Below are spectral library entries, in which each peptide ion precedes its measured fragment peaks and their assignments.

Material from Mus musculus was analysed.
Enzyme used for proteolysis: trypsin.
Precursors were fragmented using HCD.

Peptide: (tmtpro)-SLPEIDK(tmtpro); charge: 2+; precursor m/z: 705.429
<peaks>
pic 138.858 intensité 4
pic 183.149 intensité 4
pic 230.170 intensité 14
pic 232.177 intensité 6
pic 233.180 intensité 12
pic 305.214 intensité 16 [intact tag]
pic 364.252 intensité 5 [a1]
pic 374.236 intensité 4
pic 388.288 intensité 6
pic 392.246 intensité 49 [b1]
pic 404.283 intensité 10
pic 451.320 intensité 52 [y1]
pic 477.336 intensité 13 [a2]
pic 487.321 intensité 10 [b2-H2O]
pic 505.331 intensité 52 [b2]
pic 566.348 intensité 19 [y2]
pic 604.285 intensité 4
pic 679.431 intensité 15 [y3]
pic 683.995 intensité 12
pic 684.328 intensité 6
pic 696.425 intensité 9 [precursor-H2O++]
pic 731.426 intensité 23 [b4]
pic 736.453 intensité 4
pic 744.390 intensité 4
pic 745.393 intensité 7
pic 844.511 intensité 17 [b5]
pic 905.526 intensité 92 [y5]
pic 945.420 intensité 7
pic 959.537 intensité 35 [b6]
pic 1013.492 intensité 10
pic 1018.612 intensité 18 [y6]
pic 1105.638 intensité 10
pic 1177.672 intensité 6
pic 1180.686 intensité 7
pic 1231.703 intensité 10
pic 1234.707 intensité 4
pic 1247.729 intensité 6
pic 1248.717 intensité 47
pic 1249.715 intensité 100
pic 1252.724 intensité 34
</peaks>
Est. probability: 98%

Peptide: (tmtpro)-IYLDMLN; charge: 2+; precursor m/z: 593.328
<peaks>
pic 136.076 intensité 3 [imm(Y)]
pic 156.102 intensité 1
pic 217.137 intensité 2 [internal ML-CO]
pic 219.079 intensité 1 [internal DM-CO]
pic 229.119 intensité 5 [y2-NH3]
pic 245.132 intensité 1 [internal ML]
pic 246.145 intensité 7 [y2]
pic 247.075 intensité 1 [internal DM]
pic 288.120 intensité 1
pic 305.215 intensité 2 [intact tag]
pic 390.304 intensité 3 [a1]
pic 392.182 intensité 3 [internal YLD]
pic 418.299 intensité 16 [b1]
pic 451.320 intensité 1
pic 576.369 intensité 1
pic 581.362 intensité 15 [b2]
pic 694.446 intensité 8 [b3]
pic 739.433 intensité 2
pic 808.473 intensité 1
pic 809.473 intensité 100 [b4]
pic 834.504 intensité 2
pic 912.518 intensité 7 [a5]
pic 940.514 intensité 44 [b5]
pic 1025.600 intensité 1 [a6]
pic 1053.598 intensité 4 [b6]
</peaks>
Est. probability: 99%

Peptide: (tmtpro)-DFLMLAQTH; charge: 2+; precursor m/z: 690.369
<peaks>
pic 156.077 intensité 100 [y1]
pic 195.088 intensité 4
pic 200.103 intensité 3 [internal AQ]
pic 212.103 intensité 4 [internal QT-H2O]
pic 230.114 intensité 3 [internal QT]
pic 239.114 intensité 18 [y2-H2O]
pic 257.124 intensité 43 [y2]
pic 350.145 intensité 3
pic 367.173 intensité 6 [y3-H2O]
pic 368.157 intensité 11 [y3-NH3]
pic 385.183 intensité 4 [y3]
pic 406.221 intensité 4
pic 420.242 intensité 18 [b1]
pic 456.220 intensité 10 [y4]
pic 462.764 intensité 8
pic 498.282 intensité 3
pic 539.314 intensité 3 [a2]
pic 567.310 intensité 15 [b2]
pic 569.304 intensité 5 [y5]
pic 612.834 intensité 3
pic 652.399 intensité 6 [a3]
pic 680.394 intensité 52 [b3]
pic 681.362 intensité 11 [precursor-H2O++]
pic 700.344 intensité 3 [y6]
pic 783.439 intensité 6 [a4]
pic 811.435 intensité 91 [b4]
pic 896.525 intensité 6 [a5]
pic 924.519 intensité 53 [b5]
pic 960.495 intensité 3 [y8]
pic 967.563 intensité 2 [a6]
pic 995.556 intensité 49 [b6]
pic 1012.581 intensité 9
pic 1095.622 intensité 5 [a7]
pic 1123.614 intensité 29 [b7]
pic 1180.665 intensité 5
pic 1206.657 intensité 7 [b8-H2O]
pic 1218.598 intensité 4
pic 1219.595 intensité 7
pic 1222.608 intensité 3
pic 1224.669 intensité 12 [b8]
</peaks>
Est. probability: 99%

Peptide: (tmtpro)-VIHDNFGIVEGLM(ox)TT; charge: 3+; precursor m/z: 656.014
<peaks>
pic 120.066 intensité 9 [y1]
pic 120.081 intensité 17 [imm(F)]
pic 185.092 intensité 15
pic 203.103 intensité 23 [y2-H2O]
pic 221.113 intensité 18 [y2]
pic 231.080 intensité 7 [internal M(ox)T-H2O]
pic 249.090 intensité 9 [internal M(ox)T]
pic 286.140 intensité 18 [internal VEG]
pic 327.717 intensité 9 [b3++]
pic 328.196 intensité 10
pic 332.128 intensité 6
pic 350.138 intensité 15 [y3-H2O]
pic 384.738 intensité 13
pic 385.230 intensité 18 [b4++]
pic 404.283 intensité 14 [b1]
pic 428.255 intensité 6
pic 434.274 intensité 8
pic 442.252 intensité 31 [b5++]
pic 469.792 intensité 15
pic 501.789 intensité 16
pic 515.786 intensité 18 [b6++]
pic 517.368 intensité 23 [b2]
pic 535.785 intensité 9 [b7-NH3++]
pic 544.297 intensité 100 [b7++]
pic 575.348 intensité 8
pic 586.842 intensité 40
pic 600.839 intensité 66 [b8++]
pic 650.374 intensité 32 [b9++]
pic 688.432 intensité 22
pic 714.895 intensité 16 [b10++]
pic 734.896 intensité 7 [b11-NH3++]
pic 743.405 intensité 63 [b11++]
pic 743.907 intensité 64 [b11++ isotope]
pic 769.453 intensité 7 [b4]
pic 785.950 intensité 6
pic 799.947 intensité 6 [b12++]
pic 800.449 intensité 8 [b12++ isotope]
pic 939.439 intensité 13
pic 1086.507 intensité 6
pic 1200.669 intensité 7 [b8]
</peaks>
Est. probability: 99%

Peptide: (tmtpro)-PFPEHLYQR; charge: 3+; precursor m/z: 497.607
<peaks>
pic 120.081 intensité 4 [imm(F)]
pic 136.076 intensité 5 [imm(Y)]
pic 175.119 intensité 18 [y1]
pic 187.640 intensité 13
pic 199.108 intensité 7 [internal PE-CO]
pic 217.134 intensité 3
pic 223.155 intensité 6 [internal HL-CO]
pic 227.103 intensité 10 [internal PE]
pic 251.150 intensité 7 [internal HL]
pic 267.109 intensité 3 [internal EH]
pic 286.151 intensité 4 [y2-NH3]
pic 303.178 intensité 6 [y2]
pic 305.214 intensité 35 [intact tag]
pic 358.696 intensité 42 [y5++]
pic 364.162 intensité 5 [internal PEH]
pic 442.752 intensité 9
pic 449.215 intensité 4 [y3-NH3]
pic 453.733 intensité 5
pic 456.749 intensité 29 [b5++]
pic 466.241 intensité 52 [y3]
pic 471.744 intensité 20 [y7++]
pic 491.605 intensité 5 [precursor-H2O+++]
pic 513.291 intensité 5 [b6++]
pic 521.342 intensité 25 [a2]
pic 548.335 intensité 5
pic 549.336 intensité 100 [b2]
pic 579.325 intensité 73 [y4]
pic 665.339 intensité 4
pic 665.840 intensité 6
pic 667.846 intensité 4
pic 668.348 intensité 5
pic 699.357 intensité 3 [y5-NH3]
pic 716.384 intensité 60 [y5]
pic 747.437 intensité 11 [a4]
pic 774.430 intensité 3
pic 775.432 intensité 66 [b4]
pic 827.416 intensité 7 [y6-H2O]
pic 845.426 intensité 28 [y6]
pic 942.479 intensité 48 [y7]
pic 1089.548 intensité 8 [y8]
</peaks>
Est. probability: 99%